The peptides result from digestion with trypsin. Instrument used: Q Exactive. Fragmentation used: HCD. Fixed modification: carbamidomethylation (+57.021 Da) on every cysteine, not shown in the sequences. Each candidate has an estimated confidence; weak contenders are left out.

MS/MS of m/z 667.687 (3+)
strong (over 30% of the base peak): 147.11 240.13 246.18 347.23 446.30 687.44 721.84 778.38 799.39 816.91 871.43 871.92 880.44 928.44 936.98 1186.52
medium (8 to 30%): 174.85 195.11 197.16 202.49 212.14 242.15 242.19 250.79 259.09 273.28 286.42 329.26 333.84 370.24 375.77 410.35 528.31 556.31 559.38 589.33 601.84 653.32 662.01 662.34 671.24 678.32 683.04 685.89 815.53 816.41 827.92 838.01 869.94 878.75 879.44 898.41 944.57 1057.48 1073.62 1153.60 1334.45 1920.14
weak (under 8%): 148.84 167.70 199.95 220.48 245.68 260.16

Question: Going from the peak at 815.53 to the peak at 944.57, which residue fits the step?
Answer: The step is 129.04; glutamate (E) has residue mass 129.04 and matches it.

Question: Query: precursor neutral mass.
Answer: Multiplying (m/z − 1.00728) by 3 gives a neutral mass of 2000.039 Da.

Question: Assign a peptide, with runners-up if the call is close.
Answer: KLQGENEEEEKGAIVTVK [99%]

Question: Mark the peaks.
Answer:
147.11 → y1
242.15 → internal-LQ
242.19 → b2
246.18 → y2
259.09 → internal-EE
347.23 → y3
370.24 → b3
446.30 → y4
528.31 → y10-18(2+)
556.31 → b5
559.38 → y5
601.84 → y11(2+)
653.32 → b6-17
662.01 → parent-17(3+)
662.34 → parent-17(3+) M+1
687.44 → y7
721.84 → b13(2+)
778.38 → b14(2+)
799.39 → b7
815.53 → y8
816.41 → y15(2+)
816.91 → y15(2+) M+1
827.92 → b15(2+)
871.43 → y16-18(2+)
871.92 → y16-17(2+)
880.44 → y16(2+)
928.44 → b8
936.98 → y17(2+)
944.57 → y9
1057.48 → b9
1073.62 → y10
1186.52 → b10

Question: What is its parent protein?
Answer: Glycinin G3 (GY3, P11828), residues 241 to 258.

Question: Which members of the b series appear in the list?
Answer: b2, b3, b5, b7, b8, b9, b10, b13, b14 and b15.

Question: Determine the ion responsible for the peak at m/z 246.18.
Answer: m/z 246.18 is labelled y2, which refers to the last 2 residues (VK), charge 1+.